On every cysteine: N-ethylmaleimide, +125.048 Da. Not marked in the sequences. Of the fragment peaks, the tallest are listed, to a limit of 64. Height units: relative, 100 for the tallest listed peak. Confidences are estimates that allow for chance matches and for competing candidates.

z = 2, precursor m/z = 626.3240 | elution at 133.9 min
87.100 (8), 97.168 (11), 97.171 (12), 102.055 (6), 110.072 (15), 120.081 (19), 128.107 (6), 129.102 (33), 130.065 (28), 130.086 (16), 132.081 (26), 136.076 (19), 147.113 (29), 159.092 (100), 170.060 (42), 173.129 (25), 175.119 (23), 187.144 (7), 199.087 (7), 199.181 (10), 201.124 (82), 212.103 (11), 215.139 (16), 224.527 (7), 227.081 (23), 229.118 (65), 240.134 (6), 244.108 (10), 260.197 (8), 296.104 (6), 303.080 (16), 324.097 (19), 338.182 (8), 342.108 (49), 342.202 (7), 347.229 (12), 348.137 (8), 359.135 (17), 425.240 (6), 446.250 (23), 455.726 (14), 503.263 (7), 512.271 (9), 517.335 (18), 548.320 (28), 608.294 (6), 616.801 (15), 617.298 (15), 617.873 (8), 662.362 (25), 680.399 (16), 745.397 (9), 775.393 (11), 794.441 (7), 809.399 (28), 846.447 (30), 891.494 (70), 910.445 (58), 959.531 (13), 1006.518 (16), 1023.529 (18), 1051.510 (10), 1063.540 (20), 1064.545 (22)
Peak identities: 175.119 [y1 +R], 338.182 [y2 +Y], 548.320 [y4 +PL], 662.362 [y5 +N], 809.399 [y6 +M(ox)], 910.445 [y7 +T], 455.726 [y7^2+], 1023.529 [y8 +I], 512.271 [y8^2+], 229.118 [b2 +DI], 342.202 [b3 +I], 745.397 [y6-64], 846.447 [y7-64], 959.531 [y8-64], 503.263 [y8-18^2+], 425.240 [b4-18], 201.124 [a2], 136.076 [imm(Y)]
Proposed sequence: DIITM(ox)NPLYR, secure
Modified residues: oxidation on M5 | Monoisotopic mass: 1250.6329 Da | Precursor error: +0.4 ppm | Cleavages seen: 7 of 9 | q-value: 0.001 | Protein match: Lon protease homolog, mitochondrial (Lon, Q7KUT2) | Species: Drosophila melanogaster | Residues whose order the peaks leave open: D1-I2, P7-L8

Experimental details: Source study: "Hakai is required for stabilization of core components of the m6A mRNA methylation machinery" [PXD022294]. The biological source of the sample is Drosophila melanogaster. Experimental condition: strain: S2R+; material: cells; genotype: control knockdown (lacZ dsRNA). enzyme=trypsin. Fragment spectra were generated by HCD and measured on Q Exactive Plus.